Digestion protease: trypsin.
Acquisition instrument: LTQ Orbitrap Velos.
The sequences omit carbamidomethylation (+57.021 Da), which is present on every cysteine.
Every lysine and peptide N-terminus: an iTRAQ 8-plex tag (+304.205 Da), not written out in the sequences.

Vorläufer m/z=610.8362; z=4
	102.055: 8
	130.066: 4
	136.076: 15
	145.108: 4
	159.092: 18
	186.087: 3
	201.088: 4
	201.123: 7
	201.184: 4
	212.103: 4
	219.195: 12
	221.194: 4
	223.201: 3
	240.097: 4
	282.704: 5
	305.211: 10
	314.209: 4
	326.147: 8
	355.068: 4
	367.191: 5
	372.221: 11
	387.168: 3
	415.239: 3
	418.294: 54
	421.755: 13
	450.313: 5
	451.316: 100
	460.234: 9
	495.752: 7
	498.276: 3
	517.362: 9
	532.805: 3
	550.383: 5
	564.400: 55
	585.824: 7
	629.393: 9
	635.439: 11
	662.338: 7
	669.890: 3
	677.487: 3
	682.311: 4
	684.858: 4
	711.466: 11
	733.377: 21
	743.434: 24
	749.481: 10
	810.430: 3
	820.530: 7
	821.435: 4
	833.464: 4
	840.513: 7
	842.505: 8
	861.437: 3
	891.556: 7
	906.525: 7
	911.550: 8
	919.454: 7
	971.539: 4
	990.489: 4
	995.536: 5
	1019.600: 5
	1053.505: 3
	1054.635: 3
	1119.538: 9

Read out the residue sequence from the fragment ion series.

The precursor appears at m/z 610.8362 with charge 4+; its neutral mass is 2439.316 Da.

y ladder from the C-terminus, baseline water + proton = 19.018:
y1 451.316: +432.298 = K(+304.21)
y2 564.400: +113.084 = L/I
y3 635.439: +71.039 = A
y4 749.481: +114.042 = N
y5 820.530: +71.049 = A
y6 891.556: +71.026 = A
y7 1054.635: +163.079 = Y
Taking the last y ion from MH+ leaves 1385.69 = a gap, left open

b ladder as read from the N-terminus, with a proton (1.007) as the base:
b1 418.294: +417.287 = L/I with the terminal +304.21
b3 629.393: +211.099 = tentatively N + P, order unknown
b4 743.434: +114.041 = N
b5 842.505: +99.071 = V
b6 971.539: +129.034 = E

Across the two ladders, b 971.539 to the complement of y 1054.635: 415.16 = a gap, left open

Reading, N- to C-terminus: L<gap 211.099>NVE<gap 415.16>YAANALK (unresolved stretches are given as masses). Any L could be I.

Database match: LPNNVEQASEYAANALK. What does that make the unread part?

Gap 211.099 -> PN (211.096)
Gap 415.16 -> QASE (415.170)
The peptide's calculated mass is 2439.322 Da.

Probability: 99%
Matched peaks:
y1 451.316
y2 564.400
b1 418.294
b4 743.434
imm Y 136.076
y3 635.439
y4 749.481
whole tag 305.211
b3 629.393
int PNN 326.147
b5 842.505
imm E 102.055
y5 820.530
y6 891.556
y2^2 282.704
b6 971.539
int PN 212.103
int PNNVEQ 682.311
int AN 186.087
y7 1054.635